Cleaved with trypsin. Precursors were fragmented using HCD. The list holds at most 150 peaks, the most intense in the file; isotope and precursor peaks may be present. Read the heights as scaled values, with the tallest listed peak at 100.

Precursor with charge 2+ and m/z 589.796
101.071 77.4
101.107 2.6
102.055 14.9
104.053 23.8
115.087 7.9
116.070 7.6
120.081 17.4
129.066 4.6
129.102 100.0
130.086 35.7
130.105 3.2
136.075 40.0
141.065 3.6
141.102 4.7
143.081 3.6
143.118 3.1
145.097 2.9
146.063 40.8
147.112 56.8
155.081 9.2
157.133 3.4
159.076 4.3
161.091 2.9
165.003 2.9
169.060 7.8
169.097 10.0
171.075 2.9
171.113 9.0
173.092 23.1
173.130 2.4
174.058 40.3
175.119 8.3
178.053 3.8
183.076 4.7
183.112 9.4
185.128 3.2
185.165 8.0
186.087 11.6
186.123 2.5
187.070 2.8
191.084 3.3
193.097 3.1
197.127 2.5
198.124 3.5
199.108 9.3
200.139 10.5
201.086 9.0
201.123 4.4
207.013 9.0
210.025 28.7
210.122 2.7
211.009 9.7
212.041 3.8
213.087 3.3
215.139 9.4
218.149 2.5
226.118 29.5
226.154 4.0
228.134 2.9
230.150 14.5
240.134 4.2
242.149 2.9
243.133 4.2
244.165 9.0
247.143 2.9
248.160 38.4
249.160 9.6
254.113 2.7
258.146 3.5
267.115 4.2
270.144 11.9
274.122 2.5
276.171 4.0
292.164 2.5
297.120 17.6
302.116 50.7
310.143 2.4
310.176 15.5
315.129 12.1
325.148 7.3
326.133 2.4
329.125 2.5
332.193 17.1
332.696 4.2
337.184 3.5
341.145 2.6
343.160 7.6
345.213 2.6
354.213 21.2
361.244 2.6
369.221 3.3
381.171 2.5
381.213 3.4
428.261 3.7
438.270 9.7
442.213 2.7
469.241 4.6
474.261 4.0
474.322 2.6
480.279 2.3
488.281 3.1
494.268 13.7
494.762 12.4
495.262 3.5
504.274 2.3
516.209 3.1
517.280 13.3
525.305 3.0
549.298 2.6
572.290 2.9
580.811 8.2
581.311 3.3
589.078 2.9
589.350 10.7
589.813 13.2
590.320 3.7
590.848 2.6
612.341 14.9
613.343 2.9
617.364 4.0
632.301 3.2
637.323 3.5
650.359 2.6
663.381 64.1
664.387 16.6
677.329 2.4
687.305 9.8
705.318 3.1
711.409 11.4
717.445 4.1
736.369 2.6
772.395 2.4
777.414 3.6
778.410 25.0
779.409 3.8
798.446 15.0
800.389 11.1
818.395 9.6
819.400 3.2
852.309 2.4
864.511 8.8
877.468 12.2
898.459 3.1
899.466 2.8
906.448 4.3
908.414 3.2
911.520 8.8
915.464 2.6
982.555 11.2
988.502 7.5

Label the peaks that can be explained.
y1-H2O 129.102
Q immonium 101.071
y5 663.381
y1 147.112
b2 302.116
a1 146.063
b1 174.058
Y immonium 136.075
y1-NH3 130.086
y6 778.410
M immonium 104.053
internal-PQK 354.213
y5^2 332.193
y5 iso1 664.387
y2 310.176
y8-H2O^2 494.268
y8-NH3^2 494.762
y7 877.468
y3 438.270
internal-QVD 343.160
y8-NH3 988.502
internal-DPQK 469.241
y5^2 iso1 332.696
y6 iso1 779.409
y8-NH3^2 iso1 495.262
y1-H2O iso1 130.105
b4 516.209
K immonium 101.107
internal-DPQ 341.145
y4-NH3 549.298
y2-H2O 292.164
a2 274.122

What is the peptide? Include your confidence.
{"(ac)-MQVDPQKYK": "99%"}